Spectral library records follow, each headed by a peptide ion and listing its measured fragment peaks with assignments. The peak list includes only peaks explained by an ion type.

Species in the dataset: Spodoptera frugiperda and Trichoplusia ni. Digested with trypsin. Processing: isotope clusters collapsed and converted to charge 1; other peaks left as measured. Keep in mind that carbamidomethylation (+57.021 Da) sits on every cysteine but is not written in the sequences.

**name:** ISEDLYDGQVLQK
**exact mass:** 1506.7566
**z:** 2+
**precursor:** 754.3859
# Ion m/z	Abund	assignment
129.103	32.4	y(1)-H2O
130.087	26.2	y(1)-NH3
136.076	81.0	imm(Y)
147.113	52.5	y(1)
173.129	47.2	a(2)
183.113	34.8	b(2)-H2O
201.124	64.1	b(2)
257.161	21.8	y(2)-H2O
258.145	48.5	y(2)-NH3
275.172	28.0	y(2)
285.156	33.2	GQV internal
301.114	20.8	DGQ internal
312.155	19.5	b(3)-H2O
332.108	100.0	SED internal
388.256	49.6	y(3)
400.181	22.3	DGQV internal
417.199	17.0	a(4)
427.182	15.7	b(4)-H2O
445.193	42.3	b(4)
487.324	26.8	y(4)
672.404	48.7	y(6)
787.434	47.7	y(7)
950.495	70.8	y(8)
1178.610	15.7	y(10)
END
Posterior probability: 0.99

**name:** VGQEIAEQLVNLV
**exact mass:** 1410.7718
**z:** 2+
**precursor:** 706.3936
# Ion m/z	Abund	assignment
118.086	14.4	y(1)
129.102	37.1	a(2)
157.097	13.6	b(2)
213.160	20.4	y(2)-H2O
231.170	50.7	y(2)
285.155	34.0	b(3)
314.171	8.4	EIA internal
315.130	30.5	GQE internal
327.202	31.6	y(3)-H2O
328.187	8.5	y(3)-NH3
329.146	34.8	AEQ internal
341.218	9.1	QLV internal
353.181	15.3	QEI-H2O internal
371.192	18.8	QEI internal
396.188	9.4	b(4)-H2O
414.196	40.1	b(4)
442.228	31.6	QEIA internal
527.281	30.1	b(5)
598.320	20.5	b(6)
727.360	22.1	b(7)
838.399	13.2	b(8)-NH3
855.417	100.0	b(8)
951.485	11.8	b(9)-NH3
968.505	50.9	b(9)
END
Posterior probability: 0.99

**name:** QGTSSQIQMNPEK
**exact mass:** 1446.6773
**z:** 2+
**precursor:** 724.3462
# Ion m/z	Abund	assignment
129.101	38.7	y(1)-H2O
130.085	18.5	y(1)-NH3
147.113	36.8	y(1)
158.092	7.0	a(2)
168.077	13.0	b(2)-H2O
169.061	9.6	b(2)-NH3
186.087	18.0	b(2)
199.108	10.3	PE-CO internal
212.103	7.0	NP internal
216.098	11.6	SQ internal
227.103	25.7	PE internal
242.150	10.5	QI internal
258.144	11.2	y(2)-H2O
269.125	10.5	b(3)-H2O
270.108	26.4	b(3)-NH3
276.155	13.4	y(2)
287.135	8.3	b(3)
355.198	9.0	y(3)-H2O
357.141	11.1	b(4)-NH3
373.209	100.0	y(3)
374.152	5.7	QMN internal
461.200	5.4	b(5)
470.226	14.8	y(4)-NH3
487.252	33.5	y(4)
571.247	9.5	b(6)-H2O
572.234	5.6	b(6)-NH3
618.292	27.4	y(5)
684.332	7.8	b(7)-H2O
685.317	10.9	b(7)-NH3
728.339	6.5	y(6)-H2O
729.325	24.0	y(6)-NH3
746.350	29.0	y(6)
812.391	13.9	b(8)-H2O
859.434	33.6	y(7)
970.465	9.6	y(8)-NH3
987.492	10.7	y(8)
1057.478	19.0	b(10)-H2O
1074.530	16.3	y(9)
1161.560	12.4	y(10)
END
Posterior probability: 0.99